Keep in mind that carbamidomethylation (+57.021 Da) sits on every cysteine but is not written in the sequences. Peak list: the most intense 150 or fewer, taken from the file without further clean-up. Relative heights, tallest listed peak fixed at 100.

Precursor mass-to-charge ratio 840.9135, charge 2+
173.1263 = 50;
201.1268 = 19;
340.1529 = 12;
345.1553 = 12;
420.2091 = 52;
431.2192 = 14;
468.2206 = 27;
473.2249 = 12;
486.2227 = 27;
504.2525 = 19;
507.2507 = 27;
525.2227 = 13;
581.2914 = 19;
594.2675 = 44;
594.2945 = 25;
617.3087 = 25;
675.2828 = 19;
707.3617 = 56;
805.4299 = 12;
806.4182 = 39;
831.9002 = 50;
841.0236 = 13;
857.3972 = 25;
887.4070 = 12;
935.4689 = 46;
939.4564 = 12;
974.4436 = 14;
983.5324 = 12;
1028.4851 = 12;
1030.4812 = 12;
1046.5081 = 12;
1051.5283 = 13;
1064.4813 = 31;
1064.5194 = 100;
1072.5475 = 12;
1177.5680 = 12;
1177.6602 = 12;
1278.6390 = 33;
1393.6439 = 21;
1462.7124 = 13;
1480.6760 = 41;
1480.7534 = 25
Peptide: SLSDTLEEVLSSSGEK (high)
Chemical formula: C69H117N17O31 | Matched intensity: 65% | Cleavages seen: 10 of 15 | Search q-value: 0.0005 | From protein: Uncharacterized protein YqjD (yqjD, P64583) | Protein's organism: Escherichia coli
Fragment assignments:
1064.5194,y10
707.3617,y7
420.2091,y4
173.1263,a2
831.9002,precursor-H2O++
935.4689,y9
594.2675,y6
1480.6760,y14
806.4182,y8
1278.6390,y12
486.2227,b5-H2O
507.2507,y5
617.3087,b6
857.3972,b8-H2O
1393.6439,y13
201.1268,b2
1462.7124,y14-H2O
473.2249,internal-TLEE
1046.5081,y10-H2O

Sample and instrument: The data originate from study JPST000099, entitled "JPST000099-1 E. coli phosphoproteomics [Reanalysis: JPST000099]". The sample was sourced from Escherichia coli. Conditions of this sample: extract: phosphopeptide enrichment. Digestion: trypsin. Measured on TripleTOF 5600.